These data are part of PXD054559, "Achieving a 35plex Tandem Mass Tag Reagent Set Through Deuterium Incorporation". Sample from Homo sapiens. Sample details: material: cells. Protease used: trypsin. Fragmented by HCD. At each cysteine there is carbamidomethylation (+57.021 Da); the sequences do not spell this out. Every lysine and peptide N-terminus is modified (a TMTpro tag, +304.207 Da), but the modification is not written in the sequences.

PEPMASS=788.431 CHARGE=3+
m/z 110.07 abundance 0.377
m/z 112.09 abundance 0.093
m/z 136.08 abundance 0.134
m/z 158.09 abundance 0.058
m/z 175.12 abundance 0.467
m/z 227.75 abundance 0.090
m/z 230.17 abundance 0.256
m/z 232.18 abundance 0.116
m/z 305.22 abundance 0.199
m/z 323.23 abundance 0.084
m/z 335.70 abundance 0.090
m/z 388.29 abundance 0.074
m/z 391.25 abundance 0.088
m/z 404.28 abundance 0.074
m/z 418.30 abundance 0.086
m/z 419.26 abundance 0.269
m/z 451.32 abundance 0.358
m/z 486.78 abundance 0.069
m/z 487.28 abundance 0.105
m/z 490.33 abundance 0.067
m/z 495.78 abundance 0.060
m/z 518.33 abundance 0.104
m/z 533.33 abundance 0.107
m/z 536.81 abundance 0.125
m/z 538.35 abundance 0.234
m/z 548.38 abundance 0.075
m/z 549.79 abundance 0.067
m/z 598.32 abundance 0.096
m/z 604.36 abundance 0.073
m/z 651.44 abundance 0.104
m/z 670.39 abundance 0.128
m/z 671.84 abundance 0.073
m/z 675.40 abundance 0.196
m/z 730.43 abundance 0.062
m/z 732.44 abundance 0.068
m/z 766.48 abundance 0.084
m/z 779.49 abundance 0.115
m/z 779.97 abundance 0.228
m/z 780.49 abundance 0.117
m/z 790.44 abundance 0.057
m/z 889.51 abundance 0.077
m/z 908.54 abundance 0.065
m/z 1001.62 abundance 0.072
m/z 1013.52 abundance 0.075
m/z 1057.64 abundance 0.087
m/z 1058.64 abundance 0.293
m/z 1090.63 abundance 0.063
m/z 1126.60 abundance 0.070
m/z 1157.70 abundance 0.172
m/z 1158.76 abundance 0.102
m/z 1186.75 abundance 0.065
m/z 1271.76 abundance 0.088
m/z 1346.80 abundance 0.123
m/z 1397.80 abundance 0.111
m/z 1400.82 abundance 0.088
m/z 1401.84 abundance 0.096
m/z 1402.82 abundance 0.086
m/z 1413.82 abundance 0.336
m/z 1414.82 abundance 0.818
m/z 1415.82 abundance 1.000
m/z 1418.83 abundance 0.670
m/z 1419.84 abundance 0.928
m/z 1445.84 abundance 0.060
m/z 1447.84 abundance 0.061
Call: VEHLEEGPM[Oxidation]IEQLSK
Conf.: high, 99%
Modified residues: oxidation on M9
Formula: C91[13C]14H173N21[15N]4O33S
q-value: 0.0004
Protein's organism: Homo sapiens
Fragment assignments:
y1 451.32
y2 538.35
y3 651.44
y4 779.49
y5 908.54
b1 404.28
b2 533.33
b3 670.39
b3^2+ 335.70
b7^2+ 549.79
b8^2+ 598.32
b9^2+ 671.84
Imm-H 110.07
tag ion 305.22